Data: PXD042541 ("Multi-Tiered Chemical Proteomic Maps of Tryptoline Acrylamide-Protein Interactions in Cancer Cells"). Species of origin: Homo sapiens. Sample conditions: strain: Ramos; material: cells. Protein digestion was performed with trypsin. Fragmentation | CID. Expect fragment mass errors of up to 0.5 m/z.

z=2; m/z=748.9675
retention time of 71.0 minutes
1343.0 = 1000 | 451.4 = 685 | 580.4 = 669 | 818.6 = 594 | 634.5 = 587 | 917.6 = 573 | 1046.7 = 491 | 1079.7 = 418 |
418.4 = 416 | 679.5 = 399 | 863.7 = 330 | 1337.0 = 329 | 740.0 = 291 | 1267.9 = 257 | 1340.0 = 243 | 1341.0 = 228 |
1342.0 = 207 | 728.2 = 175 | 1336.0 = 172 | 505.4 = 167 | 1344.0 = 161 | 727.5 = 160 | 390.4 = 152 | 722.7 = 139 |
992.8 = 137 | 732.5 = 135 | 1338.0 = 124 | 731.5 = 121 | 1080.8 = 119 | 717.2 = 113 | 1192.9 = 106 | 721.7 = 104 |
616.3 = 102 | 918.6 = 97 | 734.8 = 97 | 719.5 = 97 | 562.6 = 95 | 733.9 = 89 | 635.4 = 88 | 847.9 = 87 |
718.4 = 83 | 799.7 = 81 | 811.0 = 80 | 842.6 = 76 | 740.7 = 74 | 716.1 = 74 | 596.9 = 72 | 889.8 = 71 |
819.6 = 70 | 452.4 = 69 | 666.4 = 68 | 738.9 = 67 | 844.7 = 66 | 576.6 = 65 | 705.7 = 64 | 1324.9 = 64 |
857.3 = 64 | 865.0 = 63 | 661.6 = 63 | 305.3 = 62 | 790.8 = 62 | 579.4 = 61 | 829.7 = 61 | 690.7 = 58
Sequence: (tmtpro)-LSELAVEK(tmtpro) [99%]
PTMs: a TMTpro tag on the N-terminus and a TMTpro tag on K8 | Chemical formula: C55[13C]14H119N11[15N]4O20 | Calculated monoisotopic mass: 1495.9107 Da | Precursor mass error: +6.5 ppm | Explained intensity: 55% | Bond coverage: 6 of 7 | Source protein: WD repeat and HMG-box DNA-binding protein 1 (WDHD1, O75717) | Residues: 812-819
Identified fragments: 390.4 a1+; 418.4 b1+; 451.4 y1+; 452.4 y1+ iso1; 505.4 b2+; 580.4 y2+; 616.3 b3-H2O+; 634.5 b3+; 635.4 b3+ iso1; 661.6 y3-H2O+; 679.5 y3+; 732.5 y4-H2O+; 740.0 precursor-H2O++; 818.6 b5+; 819.6 b5+ iso1; 863.7 y5+; 889.8 a6+; 917.6 b6+; 918.6 b6+ iso1; 992.8 y6+; 1046.7 b7+; 1079.7 y7+; 1080.8 y7+ iso1